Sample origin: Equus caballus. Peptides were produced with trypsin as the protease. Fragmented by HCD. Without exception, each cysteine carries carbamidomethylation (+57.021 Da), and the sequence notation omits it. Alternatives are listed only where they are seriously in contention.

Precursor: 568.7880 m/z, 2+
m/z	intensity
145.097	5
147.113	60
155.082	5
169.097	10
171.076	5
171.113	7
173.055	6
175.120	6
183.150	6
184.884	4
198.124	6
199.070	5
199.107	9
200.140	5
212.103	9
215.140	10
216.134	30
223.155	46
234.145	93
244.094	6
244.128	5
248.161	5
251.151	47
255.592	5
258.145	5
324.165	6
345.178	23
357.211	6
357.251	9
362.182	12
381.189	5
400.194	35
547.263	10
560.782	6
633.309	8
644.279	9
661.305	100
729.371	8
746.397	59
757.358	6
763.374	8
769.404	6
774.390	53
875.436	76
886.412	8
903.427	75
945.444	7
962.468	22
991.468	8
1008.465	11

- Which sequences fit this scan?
  RNEFNLESK
Chance of being right: 0.99

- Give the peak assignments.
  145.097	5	?
147.113	60	y1
155.082	5	?
169.097	10	?
171.076	5	?
171.113	7	?
173.055	6	?
175.120	6	?
183.150	6	?
184.884	4	?
198.124	6	?
199.070	5	?
199.107	9	?
200.140	5	?
212.103	9	?
215.140	10	?
216.134	30	y2-H2O
223.155	46	?
234.145	93	y2
244.094	6	int NE
244.128	5	?
248.161	5	?
251.151	47	?
255.592	5	?
258.145	5	?
324.165	6	?
345.178	23	y3-H2O
357.211	6	?
357.251	9	?
362.182	12	?
381.189	5	?
400.194	35	b3
547.263	10	b4
560.782	6	?
633.309	8	a5
644.279	9	b5-NH3
661.305	100	b5
729.371	8	?
746.397	59	a6
757.358	6	b6-NH3
763.374	8	?
769.404	6	?
774.390	53	b6
875.436	76	a7
886.412	8	b7-NH3
903.427	75	b7
945.444	7	?
962.468	22	?
991.468	8	?
1008.465	11	?

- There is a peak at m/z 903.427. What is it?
  m/z 903.427 is assigned as b7, that is, the first 7 residues (RNEFNLE), charge 1+.